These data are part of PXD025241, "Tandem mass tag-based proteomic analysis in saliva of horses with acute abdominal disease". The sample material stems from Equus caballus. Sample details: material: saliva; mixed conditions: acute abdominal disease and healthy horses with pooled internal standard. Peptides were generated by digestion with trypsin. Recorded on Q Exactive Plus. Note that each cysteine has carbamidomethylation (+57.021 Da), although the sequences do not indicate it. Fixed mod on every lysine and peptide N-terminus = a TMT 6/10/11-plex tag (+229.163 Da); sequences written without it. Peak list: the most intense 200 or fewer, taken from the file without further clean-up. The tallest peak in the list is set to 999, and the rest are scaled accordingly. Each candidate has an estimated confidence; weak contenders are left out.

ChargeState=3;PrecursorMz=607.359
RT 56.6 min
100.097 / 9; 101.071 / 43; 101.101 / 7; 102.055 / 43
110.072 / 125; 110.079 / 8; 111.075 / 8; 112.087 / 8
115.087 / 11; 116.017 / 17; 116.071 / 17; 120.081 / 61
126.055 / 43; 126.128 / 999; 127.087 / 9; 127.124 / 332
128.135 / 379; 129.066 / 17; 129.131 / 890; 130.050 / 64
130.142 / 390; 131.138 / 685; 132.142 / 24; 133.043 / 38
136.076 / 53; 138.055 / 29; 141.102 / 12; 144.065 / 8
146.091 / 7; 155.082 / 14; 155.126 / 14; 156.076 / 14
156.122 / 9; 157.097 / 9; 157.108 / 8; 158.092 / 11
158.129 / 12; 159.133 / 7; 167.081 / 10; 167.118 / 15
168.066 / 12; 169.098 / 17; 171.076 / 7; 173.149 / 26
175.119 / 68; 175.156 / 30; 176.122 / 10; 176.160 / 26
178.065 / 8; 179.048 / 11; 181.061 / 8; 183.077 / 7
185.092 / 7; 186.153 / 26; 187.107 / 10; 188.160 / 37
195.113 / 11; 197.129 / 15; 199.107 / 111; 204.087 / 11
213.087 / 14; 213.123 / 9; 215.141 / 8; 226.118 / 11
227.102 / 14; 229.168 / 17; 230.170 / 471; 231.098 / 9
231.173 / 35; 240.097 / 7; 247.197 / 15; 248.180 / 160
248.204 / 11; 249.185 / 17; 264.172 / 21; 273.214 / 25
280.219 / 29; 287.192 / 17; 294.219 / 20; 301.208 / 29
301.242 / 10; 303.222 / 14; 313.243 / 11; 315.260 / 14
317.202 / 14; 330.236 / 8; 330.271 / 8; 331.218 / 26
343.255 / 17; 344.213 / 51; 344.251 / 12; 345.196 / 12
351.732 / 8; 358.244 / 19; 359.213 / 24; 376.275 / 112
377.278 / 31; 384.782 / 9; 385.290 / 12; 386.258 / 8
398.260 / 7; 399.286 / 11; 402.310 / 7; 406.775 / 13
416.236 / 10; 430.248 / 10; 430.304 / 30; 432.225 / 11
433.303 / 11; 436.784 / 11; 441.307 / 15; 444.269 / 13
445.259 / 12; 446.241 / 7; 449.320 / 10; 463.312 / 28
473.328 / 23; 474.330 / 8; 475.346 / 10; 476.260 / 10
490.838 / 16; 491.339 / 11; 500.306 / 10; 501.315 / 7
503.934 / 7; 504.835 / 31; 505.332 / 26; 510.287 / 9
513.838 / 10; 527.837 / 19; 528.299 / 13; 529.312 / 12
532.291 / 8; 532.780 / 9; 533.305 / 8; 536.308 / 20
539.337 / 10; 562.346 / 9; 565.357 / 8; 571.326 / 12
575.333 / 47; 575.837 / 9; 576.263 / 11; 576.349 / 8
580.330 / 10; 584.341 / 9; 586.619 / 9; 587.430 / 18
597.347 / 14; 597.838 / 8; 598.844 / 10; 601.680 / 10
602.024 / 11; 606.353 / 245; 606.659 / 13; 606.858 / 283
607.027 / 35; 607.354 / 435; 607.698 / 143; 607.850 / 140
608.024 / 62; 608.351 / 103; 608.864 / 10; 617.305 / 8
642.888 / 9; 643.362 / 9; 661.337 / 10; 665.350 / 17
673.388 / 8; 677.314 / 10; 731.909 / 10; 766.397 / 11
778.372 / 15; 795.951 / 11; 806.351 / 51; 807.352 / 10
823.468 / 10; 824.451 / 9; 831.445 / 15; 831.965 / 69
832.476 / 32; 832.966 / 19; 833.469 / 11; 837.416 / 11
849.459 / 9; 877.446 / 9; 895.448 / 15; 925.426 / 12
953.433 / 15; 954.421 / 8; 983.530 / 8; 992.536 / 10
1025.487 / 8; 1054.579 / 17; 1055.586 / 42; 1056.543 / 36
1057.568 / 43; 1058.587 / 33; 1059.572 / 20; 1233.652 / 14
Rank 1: KPLQETECK
Conf.: 85%
Close rivals: other (prob. 15%)
Molecular formula: C71[13C]12H141N16[15N]3O23S
Monoisotopic mass: 1819.0482 Da
Bonds covered: 7 of 8
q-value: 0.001
Protein: Trefoil factor 3 (TFF3, F7DVQ8)
Specificity: one end was not made by the enzyme
Residues the ladder does not order: P2-L3
Annotated peaks: {"101.071": "immonium Q", "102.055": "immonium E", "126.128": "reporter", "127.124": "reporter", "128.135": "reporter", "129.131": "reporter", "130.142": "reporter", "131.138": "reporter", "132.142": "reporter iso1", "133.043": "immonium C(cam)", "230.170": "whole tag", "231.173": "whole tag iso1", "294.219": "b(1)++", "376.275": "y(1)", "377.278": "y(1) iso1", "399.286": "b(3)++", "463.312": "b(4)++", "527.837": "b(5)++", "536.308": "y(2)", "587.430": "b(1)", "601.680": "precursor-NH3+++", "607.354": "precursor+++", "642.888": "b(7)++", "665.350": "y(3)", "766.397": "y(4)", "895.448": "y(5)", "1233.652": "y(8)"}